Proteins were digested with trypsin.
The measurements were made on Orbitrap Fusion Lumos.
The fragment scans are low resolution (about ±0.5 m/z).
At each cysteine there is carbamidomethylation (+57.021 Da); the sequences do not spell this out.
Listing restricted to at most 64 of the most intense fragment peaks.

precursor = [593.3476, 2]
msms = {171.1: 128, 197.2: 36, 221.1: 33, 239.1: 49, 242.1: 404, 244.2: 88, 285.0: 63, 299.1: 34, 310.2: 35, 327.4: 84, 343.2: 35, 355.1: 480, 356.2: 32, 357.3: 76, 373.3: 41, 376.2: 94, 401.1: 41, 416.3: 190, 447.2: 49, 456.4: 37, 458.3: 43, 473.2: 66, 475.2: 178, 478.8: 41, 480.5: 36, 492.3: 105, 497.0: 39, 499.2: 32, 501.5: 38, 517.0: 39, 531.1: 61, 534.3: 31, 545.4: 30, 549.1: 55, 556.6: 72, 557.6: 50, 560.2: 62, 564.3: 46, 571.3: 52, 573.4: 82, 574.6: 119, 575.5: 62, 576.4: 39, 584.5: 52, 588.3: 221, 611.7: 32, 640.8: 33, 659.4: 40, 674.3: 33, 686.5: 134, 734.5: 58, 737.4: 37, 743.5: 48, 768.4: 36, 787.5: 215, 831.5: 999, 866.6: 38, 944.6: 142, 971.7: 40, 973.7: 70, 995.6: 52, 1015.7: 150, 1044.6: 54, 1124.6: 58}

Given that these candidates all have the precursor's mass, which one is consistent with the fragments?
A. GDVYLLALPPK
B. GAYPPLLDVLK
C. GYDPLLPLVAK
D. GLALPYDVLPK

D: GLALPYDVLPK.

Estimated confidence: 99%
Assignments:
| m/z | ion |
|---|---|
| 244.2 | y2 |
| 357.3 | y3 |
| 456.4 | y4 |
| 571.3 | y5 |
| 734.5 | y6 |
| 831.5 | y7 |
| 416.3 | y7^2 |
| 944.6 | y8 |
| 1015.7 | y9 |
| 171.1 | b2 |
| 242.1 | b3 |
| 355.1 | b4 |
| 327.4 | a4 |
| 584.5 | precursor-H2O^2 |
| 356.2 | b4 13C |